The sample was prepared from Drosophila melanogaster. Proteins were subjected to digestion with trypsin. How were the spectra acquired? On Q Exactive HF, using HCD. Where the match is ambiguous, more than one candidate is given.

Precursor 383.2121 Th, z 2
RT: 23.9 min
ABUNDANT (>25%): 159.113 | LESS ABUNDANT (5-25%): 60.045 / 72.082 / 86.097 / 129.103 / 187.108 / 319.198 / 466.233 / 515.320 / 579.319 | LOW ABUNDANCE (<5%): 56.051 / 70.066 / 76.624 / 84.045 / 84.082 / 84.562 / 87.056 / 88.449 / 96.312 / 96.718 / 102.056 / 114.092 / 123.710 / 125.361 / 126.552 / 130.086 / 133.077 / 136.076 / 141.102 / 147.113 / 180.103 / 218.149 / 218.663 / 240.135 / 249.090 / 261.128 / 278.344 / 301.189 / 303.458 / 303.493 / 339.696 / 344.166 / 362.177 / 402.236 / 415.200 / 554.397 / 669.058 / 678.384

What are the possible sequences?
SVIM[Oxidation]TAK (0.99)

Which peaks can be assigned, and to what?
60.045 = a1, 72.082 = Imm-V, 84.082 = Imm-K-NH3, 86.097 = Imm-L/I, 129.103 = y1-H2O, 130.086 = y1-NH3, 147.113 = y1, 159.113 = a2, 187.108 = b2, 218.149 = y2, 249.090 = internal M[Oxidation]T, 261.128 = internal IM[Oxidation], 301.189 = y3-H2O, 319.198 = y3, 339.696 = y6 2+, 344.166 = internal IM[Oxidation]T-H2O, 362.177 = internal IM[Oxidation]T, 402.236 = y4-CH4SO, 466.233 = y4, 515.320 = y5-CH4SO, 579.319 = y5, 678.384 = y6

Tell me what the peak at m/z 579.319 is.
Assignment for m/z 579.319: y5, i.e. the last 5 residues (IMTAK), charge 1+.

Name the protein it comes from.
Glutathione S-transferase D1 (GstD1, P20432), residues 15 to 21 (not unique: other genes encoding it, 4).